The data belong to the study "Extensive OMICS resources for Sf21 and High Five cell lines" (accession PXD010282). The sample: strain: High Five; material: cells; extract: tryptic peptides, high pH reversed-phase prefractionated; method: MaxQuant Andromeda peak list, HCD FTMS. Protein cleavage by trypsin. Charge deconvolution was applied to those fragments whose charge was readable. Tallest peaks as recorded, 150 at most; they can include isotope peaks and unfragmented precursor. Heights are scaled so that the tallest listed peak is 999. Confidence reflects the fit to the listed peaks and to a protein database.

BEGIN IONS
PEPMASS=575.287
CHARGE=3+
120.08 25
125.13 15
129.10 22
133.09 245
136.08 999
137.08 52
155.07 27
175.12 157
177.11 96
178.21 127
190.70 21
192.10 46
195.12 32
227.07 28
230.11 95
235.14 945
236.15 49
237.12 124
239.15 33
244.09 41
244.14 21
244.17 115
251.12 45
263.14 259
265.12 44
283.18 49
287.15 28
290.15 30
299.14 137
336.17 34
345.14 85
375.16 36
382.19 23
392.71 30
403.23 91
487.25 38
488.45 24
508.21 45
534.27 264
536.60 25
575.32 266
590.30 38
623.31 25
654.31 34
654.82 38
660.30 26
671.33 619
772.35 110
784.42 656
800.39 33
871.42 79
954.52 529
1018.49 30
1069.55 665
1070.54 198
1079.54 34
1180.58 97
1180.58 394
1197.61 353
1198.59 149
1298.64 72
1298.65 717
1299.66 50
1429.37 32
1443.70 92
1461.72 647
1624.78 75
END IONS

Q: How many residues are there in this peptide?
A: Residues: 14.

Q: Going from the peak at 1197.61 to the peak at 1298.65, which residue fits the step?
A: Gap: 101.04 | Match: threonine (T) | Residue mass: 101.05

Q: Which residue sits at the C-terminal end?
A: That is arginine (R).

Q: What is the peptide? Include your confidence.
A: VYYTQN(+0.98)GILHMLDR - 99%

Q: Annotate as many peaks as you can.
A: 175.12 y1 +R, 290.15 y2 +D, 403.23 y3 +L, 534.27 y4 +M, 671.33 y5 +H, 336.17 y5 2+, 784.42 y6 +L, 392.71 y6 2+, 954.52 y8 +GI, 1069.55 y9 +N(+0.98), 1197.61 y10 +Q, 1298.65 y11 +T, 1461.72 y12 +Y, 1624.78 y13 +Y, 263.14 b2 +VY, 654.31 y5-NH3, 1180.58 y10-NH3, 590.30 y10-H2O 2+, 1443.70 y12-H2O, 235.14 a2, 230.11 internal TQ, 237.12 internal YT-CO, 244.09 internal QN(+0.98), 265.12 internal YT, 345.14 internal TQN(+0.98), 382.19 internal LHM, 508.21 internal YTQN(+0.98), 136.08 imm Y, 137.08 imm Y isotope, 236.15 a2 isotope, 1299.66 y11 isotope